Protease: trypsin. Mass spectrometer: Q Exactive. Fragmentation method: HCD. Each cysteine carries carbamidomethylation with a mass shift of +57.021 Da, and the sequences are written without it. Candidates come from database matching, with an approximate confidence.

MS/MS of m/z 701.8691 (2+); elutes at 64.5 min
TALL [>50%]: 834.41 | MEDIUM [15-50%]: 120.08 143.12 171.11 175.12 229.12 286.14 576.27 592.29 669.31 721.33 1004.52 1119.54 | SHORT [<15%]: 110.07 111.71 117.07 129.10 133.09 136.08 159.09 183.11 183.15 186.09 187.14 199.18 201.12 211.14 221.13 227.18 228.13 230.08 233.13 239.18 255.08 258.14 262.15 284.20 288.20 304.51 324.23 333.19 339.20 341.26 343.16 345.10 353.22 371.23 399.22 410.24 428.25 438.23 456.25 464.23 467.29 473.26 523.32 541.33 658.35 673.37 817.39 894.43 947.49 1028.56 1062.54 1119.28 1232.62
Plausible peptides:
  GLLDGILEQMASR | very high
Intensity explained: 64% | Neutral mass: 1401.724 Da | Residues the ladder does not order: G1-L2
Explained peaks:
m/z 143.12: a2
m/z 171.11: b2
m/z 175.12: y1
m/z 199.18: internal LL-CO
m/z 201.12: internal LD-CO
m/z 227.18: internal LL
m/z 229.12: internal LD
m/z 262.15: y2
m/z 284.20: b3
m/z 286.14: internal LDG
m/z 333.19: y3
m/z 371.23: a4
m/z 399.22: b4
m/z 428.25: a5
m/z 438.23: b5-H2O
m/z 456.25: b5
m/z 464.23: y4
m/z 592.29: y5
m/z 721.33: y6
m/z 817.39: y7-NH3
m/z 834.41: y7
m/z 947.49: y8
m/z 1004.52: y9
m/z 1119.54: y10
m/z 1232.62: y11